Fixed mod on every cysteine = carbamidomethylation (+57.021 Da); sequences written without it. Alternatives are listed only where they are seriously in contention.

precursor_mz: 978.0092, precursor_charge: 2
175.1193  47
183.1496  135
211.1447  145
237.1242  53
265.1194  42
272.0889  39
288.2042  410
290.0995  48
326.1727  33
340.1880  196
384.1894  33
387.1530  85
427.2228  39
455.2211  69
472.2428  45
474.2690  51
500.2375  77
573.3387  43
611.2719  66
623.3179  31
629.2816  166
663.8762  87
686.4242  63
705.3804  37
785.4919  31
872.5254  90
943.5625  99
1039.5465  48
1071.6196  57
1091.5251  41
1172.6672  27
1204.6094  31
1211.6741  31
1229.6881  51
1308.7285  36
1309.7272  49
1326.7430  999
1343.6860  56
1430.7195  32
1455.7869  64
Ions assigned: y1 = 175.1193, y2 = 288.2042, y4 = 474.2690, y5 = 573.3387, y6 = 686.4242, y7 = 785.4919, y8 = 872.5254, y9 = 943.5625, y10 = 1071.6196, y11 = 1172.6672, y12 = 1229.6881, y13 = 1326.7430, y13^2 = 663.8762, y14 = 1455.7869, b3 = 290.0995, b4 = 387.1530, b5 = 500.2375, b6 = 629.2816, y12-H2O = 1211.6741, y13-H2O = 1308.7285, y13-NH3 = 1309.7272, b3-H2O = 272.0889, b6-H2O = 611.2719, a5 = 472.2428, int. PL-CO = 183.1496, int. PL = 211.1447, int. DPL = 326.1727, int. PLE = 340.1880, int. PGTQ = 384.1894
Putative peptide: SSDPLEPGTQASVLVADIR 0.99
Modifications: none
Precursor mass error: +1.6 ppm
Cleavages seen: 15 of 18
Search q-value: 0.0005
Organism: Arabidopsis thaliana

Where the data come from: Sample species: Arabidopsis thaliana. The sample: material: whole seedlings; time: 11 days old. Proteolysis was carried out with trypsin. Precursors were fragmented using HCD; instrument: Orbitrap Fusion Lumos.